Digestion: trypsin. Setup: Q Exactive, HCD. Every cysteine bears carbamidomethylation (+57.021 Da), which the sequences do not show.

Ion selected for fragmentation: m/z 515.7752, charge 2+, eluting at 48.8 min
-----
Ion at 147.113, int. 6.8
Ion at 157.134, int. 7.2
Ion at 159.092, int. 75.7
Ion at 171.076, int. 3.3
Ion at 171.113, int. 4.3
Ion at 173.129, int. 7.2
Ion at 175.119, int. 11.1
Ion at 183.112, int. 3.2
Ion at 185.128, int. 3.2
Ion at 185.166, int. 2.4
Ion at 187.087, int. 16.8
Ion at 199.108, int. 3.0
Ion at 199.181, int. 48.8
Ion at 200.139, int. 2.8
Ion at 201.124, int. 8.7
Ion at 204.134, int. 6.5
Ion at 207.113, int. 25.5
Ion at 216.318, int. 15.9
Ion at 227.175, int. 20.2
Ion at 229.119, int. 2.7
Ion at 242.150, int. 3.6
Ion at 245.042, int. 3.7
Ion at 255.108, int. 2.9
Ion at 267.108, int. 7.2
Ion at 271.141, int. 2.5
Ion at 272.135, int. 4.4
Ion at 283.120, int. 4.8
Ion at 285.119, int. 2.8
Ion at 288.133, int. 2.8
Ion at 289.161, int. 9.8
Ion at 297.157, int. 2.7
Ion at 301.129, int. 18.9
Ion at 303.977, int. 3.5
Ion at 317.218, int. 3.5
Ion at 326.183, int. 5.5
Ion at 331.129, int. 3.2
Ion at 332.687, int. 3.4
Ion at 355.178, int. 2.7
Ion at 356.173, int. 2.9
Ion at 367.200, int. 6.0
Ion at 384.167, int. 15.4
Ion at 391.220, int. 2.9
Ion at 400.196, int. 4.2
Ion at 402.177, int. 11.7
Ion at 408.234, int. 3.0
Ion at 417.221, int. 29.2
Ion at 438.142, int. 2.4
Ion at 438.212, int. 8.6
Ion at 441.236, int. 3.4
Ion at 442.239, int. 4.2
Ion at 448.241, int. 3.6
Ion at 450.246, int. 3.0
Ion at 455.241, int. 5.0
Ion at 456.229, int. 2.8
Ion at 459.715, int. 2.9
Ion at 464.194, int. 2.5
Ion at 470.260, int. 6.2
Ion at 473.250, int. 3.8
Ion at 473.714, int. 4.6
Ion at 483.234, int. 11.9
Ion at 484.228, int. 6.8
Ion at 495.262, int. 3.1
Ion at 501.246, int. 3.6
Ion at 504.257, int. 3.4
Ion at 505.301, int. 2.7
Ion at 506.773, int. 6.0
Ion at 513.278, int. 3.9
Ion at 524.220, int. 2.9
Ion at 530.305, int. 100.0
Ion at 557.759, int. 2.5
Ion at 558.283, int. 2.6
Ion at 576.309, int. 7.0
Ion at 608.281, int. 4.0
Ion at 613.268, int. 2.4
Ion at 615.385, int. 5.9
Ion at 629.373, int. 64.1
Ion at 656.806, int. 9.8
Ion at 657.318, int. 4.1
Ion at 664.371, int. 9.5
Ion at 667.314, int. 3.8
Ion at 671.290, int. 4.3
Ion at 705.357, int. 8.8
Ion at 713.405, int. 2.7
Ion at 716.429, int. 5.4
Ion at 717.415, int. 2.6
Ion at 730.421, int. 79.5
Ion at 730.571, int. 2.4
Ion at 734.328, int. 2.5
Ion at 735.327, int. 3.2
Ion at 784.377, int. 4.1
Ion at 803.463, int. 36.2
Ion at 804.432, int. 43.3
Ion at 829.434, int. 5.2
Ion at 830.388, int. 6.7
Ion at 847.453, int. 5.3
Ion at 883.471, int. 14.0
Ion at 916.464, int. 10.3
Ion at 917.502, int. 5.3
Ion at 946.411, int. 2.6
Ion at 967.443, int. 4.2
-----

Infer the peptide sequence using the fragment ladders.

Precursor at m/z 515.7752 and 2+, hence neutral mass 1029.536 Da.

For the y series, read from the C-terminus and start from water plus a proton (19.018):
y1 175.119: +156.101 = R
y2 289.161: +114.042 = N
y3 417.221: +128.060 = Q
y4 530.305: +113.084 = L/I
y5 629.373: +99.068 = V
y6 730.421: +101.048 = T
Whole peptide (MH+) minus the last y ion: 300.12 = perhaps H + Y, or N + W (order unknown)

Here is the b series, read from the N-terminus and starting from a proton (1.007):
b? 301.129: +300.122 = perhaps H + Y, or N + W (order unknown)
b? 402.177: +101.048 = T
b? 501.246: +99.069 = V

So far the sequence reads (300.122 Da)TVLQNR, with masses in place of the unread parts. L = Leu or Ile.

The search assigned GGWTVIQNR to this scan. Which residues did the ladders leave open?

GGW weighs 300.122, for the gap of 300.122.
Whole peptide: calculated 1029.536 Da, measured 1029.536.

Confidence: confident, 99%
Peaks accounted for: Imm-W 159.092, int. TV-CO 173.129, y1 175.119, int. TV-H2O 183.112, int. TV 201.124, int. IQ 242.150, y2-NH3 272.135, b3-H2O 283.120, int. WT 288.133, y2 289.161, b3 301.129, b4-H2O 384.167, y3-NH3 400.196, b4 402.177, y3 417.221, a5 473.250, b5-H2O 483.234, b5 501.246, prec-H2O++ 506.773, y4-NH3 513.278, y4 530.305, y5 629.373, y6 730.421
Another precursor seems to contribute: AYPTFHYYHYGK/3 at m/z 516.24, with y1 147.113, y2 204.134, y3 367.200, y4 504.257, y6 830.388, y7 967.443